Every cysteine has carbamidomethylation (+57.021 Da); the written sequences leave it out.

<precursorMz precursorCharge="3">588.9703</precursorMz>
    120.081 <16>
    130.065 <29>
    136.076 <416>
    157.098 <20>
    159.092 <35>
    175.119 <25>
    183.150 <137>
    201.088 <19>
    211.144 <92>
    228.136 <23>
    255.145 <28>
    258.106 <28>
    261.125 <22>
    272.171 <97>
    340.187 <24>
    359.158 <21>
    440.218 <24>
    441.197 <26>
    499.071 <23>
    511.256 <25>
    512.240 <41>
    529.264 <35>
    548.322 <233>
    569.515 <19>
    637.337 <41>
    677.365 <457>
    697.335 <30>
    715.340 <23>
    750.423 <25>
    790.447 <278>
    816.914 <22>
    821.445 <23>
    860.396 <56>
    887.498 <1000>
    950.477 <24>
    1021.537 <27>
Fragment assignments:
* 136.076 = imm(Y)
* 159.092 = imm(W)
* 175.119 = y1
* 183.150 = PL-28 internal
* 211.144 = PL internal
* 255.145 = y2-17
* 258.106 = b2
* 261.125 = YP internal
* 272.171 = y2
* 340.187 = PLE internal
* 359.158 = b3
* 440.218 = b4-18
* 441.197 = b4-17
* 511.256 = b5-18
* 512.240 = b5-17
* 529.264 = b5
* 548.322 = y4
* 677.365 = y5
* 697.335 = b6-18
* 715.340 = b6
* 790.447 = y6
* 860.396 = b7-18
* 887.498 = y7
Putative peptide: QETVAWYPLEYIPR (99%)
Modified residues: none | Monoisotopic mass: 1763.8883 Da | Precursor mass error: +0.5 ppm | Backbone bonds with an ion: 10 of 13 | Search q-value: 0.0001 | Measured neutral mass: 1763.889 Da | Order not fixed by the main ion series: Q1-E2, V4-A5, Y11-I12

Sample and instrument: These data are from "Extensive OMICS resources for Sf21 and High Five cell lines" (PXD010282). Species listed for the study: Spodoptera frugiperda and Trichoplusia ni. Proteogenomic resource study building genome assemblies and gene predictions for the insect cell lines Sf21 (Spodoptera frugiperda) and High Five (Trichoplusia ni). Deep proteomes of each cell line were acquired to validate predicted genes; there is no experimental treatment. Conditions of this sample: strain: High Five; material: cells; extract: tryptic peptides, high pH reversed-phase prefractionated; method: MaxQuant Andromeda peak list, HCD FTMS. The digest was prepared with trypsin. The peak lists were processed by MaxQuant, which moves fragments of known charge to their 1+ m/z.